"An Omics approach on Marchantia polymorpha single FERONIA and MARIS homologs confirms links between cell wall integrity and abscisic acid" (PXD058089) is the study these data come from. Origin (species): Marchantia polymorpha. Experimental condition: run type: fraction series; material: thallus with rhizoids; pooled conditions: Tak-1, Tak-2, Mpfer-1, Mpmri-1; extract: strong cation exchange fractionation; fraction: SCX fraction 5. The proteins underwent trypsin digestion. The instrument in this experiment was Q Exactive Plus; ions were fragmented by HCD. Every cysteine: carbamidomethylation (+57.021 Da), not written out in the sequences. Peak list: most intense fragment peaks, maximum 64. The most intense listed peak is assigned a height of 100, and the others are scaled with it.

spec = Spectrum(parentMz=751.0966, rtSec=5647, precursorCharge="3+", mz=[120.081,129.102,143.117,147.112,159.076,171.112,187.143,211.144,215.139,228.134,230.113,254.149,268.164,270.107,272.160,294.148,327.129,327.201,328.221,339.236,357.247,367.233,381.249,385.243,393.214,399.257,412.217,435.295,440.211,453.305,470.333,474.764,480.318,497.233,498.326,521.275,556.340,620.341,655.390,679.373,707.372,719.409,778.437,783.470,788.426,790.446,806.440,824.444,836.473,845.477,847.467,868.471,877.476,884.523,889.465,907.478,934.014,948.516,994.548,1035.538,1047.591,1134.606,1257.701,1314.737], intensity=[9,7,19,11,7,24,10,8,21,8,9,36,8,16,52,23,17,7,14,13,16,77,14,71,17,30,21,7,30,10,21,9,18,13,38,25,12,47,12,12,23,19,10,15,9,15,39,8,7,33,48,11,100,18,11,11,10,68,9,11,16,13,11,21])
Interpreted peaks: y1 = 147.11; y2 = 294.15; y3 = 393.21; y4 = 521.28; y5 = 620.34; y6 = 719.41; y7 = 790.45; y8 = 847.47; y9 = 948.52; y9++ = 474.76; y10 = 1047.59; y13 = 1314.74; y18++ = 877.48; y19++ = 934.01; b2 = 171.11; b3 = 272.16; b4 = 385.24; b5 = 498.33; b9 = 824.44; b11 = 994.55; y1-H2O = 129.10; y5-CH4SO = 556.34; y8-CH4SO = 783.47; y9-CH4SO = 884.52; y18-CH4SO++ = 845.48; y18-H2O++ = 868.47; b3-H2O = 254.15; b4-H2O = 367.23; b5-H2O = 480.32; b9-H2O = 806.44; a2 = 143.12; a4 = 357.25; a5 = 470.33; int(TG) = 159.08; int(TL-CO) = 187.14; int(LP) = 211.14; int(TL) = 215.14; int(VQ) = 228.13; int(TGA) = 230.11; int(LPG) = 268.16; int(PGD) = 270.11; int(PGDG) = 327.13; int(VVQ) = 327.20; int(TLL) = 328.22; int(LLPG) = 381.25; int(PGDGI) = 440.21; int(PGDGIG) = 497.23
Match: AVTLLPGDGIGPLVTGAVVQVM[Oxidation]K (99%)
Chemical formula: C101H175N25O30S
Monoisotopic mass: 2250.2657 Da
Error: +1.0 ppm
Intensity explained: 84%
Backbone bonds with an ion: 17 of 22
Organism: Marchantia polymorpha
Stretches of unproven order: A1-V2, P6-G9, P12-L13